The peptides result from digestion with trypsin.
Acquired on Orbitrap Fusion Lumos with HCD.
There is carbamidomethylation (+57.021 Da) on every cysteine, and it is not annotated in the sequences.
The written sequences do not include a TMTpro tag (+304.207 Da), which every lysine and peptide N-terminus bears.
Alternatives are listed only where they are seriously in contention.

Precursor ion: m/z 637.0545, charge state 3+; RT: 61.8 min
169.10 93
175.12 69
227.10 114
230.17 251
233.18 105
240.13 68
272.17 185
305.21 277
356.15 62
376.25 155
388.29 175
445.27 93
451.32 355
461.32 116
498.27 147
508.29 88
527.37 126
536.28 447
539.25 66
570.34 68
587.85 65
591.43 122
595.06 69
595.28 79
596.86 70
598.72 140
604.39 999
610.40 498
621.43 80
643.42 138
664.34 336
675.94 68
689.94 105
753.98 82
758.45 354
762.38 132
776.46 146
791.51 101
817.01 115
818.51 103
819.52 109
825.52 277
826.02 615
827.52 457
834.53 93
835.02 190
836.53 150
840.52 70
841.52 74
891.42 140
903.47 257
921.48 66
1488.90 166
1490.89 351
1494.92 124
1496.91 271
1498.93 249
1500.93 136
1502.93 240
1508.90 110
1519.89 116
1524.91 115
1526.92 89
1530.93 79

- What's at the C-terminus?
  Residue: lysine (K).

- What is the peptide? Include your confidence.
  RLS[Phospho]DKGLK (99%)

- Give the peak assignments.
  y1 (451.32), y3 (621.43), y4²⁺ (527.37), b1 (461.32), y7-H3PO4²⁺ (675.94), b3-H3PO4 (643.42), b4-H3PO4 (758.45), precursor-H3PO4³⁺ (604.39), tag ion (305.21)